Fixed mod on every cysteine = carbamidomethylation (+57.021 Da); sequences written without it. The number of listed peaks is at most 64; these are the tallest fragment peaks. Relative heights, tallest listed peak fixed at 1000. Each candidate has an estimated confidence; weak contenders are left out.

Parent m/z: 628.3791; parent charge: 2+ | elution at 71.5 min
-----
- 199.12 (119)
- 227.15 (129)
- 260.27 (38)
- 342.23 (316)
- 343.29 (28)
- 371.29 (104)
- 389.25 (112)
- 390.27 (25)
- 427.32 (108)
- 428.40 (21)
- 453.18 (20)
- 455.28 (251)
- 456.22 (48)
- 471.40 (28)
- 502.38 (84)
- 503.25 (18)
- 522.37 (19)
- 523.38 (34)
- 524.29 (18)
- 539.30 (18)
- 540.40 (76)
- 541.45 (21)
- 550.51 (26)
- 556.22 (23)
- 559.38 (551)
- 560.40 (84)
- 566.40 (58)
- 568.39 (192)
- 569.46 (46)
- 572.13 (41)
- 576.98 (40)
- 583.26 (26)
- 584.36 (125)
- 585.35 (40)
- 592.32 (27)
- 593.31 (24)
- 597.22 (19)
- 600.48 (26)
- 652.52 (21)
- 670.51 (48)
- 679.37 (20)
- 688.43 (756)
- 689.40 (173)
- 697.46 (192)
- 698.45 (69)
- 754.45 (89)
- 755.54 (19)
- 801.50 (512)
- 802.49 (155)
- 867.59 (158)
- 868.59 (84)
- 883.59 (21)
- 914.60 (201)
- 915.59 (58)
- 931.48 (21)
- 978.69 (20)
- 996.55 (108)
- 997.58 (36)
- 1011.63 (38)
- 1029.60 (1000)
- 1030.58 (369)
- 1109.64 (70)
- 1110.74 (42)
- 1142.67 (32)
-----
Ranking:
#1 LIDLLEGLELK	99%
Elemental formula: C58H102N12O18
Monoisotopic mass: 1254.7435 Da
Share of listed intensity explained: 90%
Cleavages seen: 10 of 10
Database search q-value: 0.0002
From protein: Uncharacterized protein (TCDM_02804, V5BKV3)
Organism: Trypanosoma cruzi
Fragment annotation: 199.12 a2, 227.15 b2, 260.27 y2, 342.23 b3, 371.29 y3-18, 389.25 y3, 390.27 y3 13C, 427.32 a4, 455.28 b4, 456.22 b4 13C, 502.38 y4, 503.25 y4 13C, 540.40 a5, 550.51 b5-18, 559.38 y5, 560.40 y5 13C, 568.39 b5, 569.46 b5 13C, 670.51 y6-18, 679.37 b6-18, 688.43 y6, 689.40 y6 13C, 697.46 b6, 698.45 b6 13C, 754.45 b7, 755.54 b7 13C, 801.50 y7, 802.49 y7 13C, 867.59 b8, 868.59 b8 13C, 914.60 y8, 915.59 y8 13C, 978.69 b9-18, 996.55 b9, 997.58 b9 13C, 1011.63 y9-18, 1029.60 y9, 1030.58 y9 13C, 1109.64 b10, 1110.74 b10 13C, 1142.67 y10

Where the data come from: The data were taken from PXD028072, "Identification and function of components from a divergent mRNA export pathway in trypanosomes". The biological material was derived from Trypanosoma cruzi Dm28c. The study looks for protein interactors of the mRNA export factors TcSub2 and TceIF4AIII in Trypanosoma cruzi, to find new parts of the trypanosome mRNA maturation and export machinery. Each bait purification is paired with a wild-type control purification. Sample details: strain: Dm28c; genotype: wild type. Digestion protease: trypsin. MS used: LTQ Orbitrap XL ETD. Fragments were measured at unit resolution, so match them within 0.5 m/z.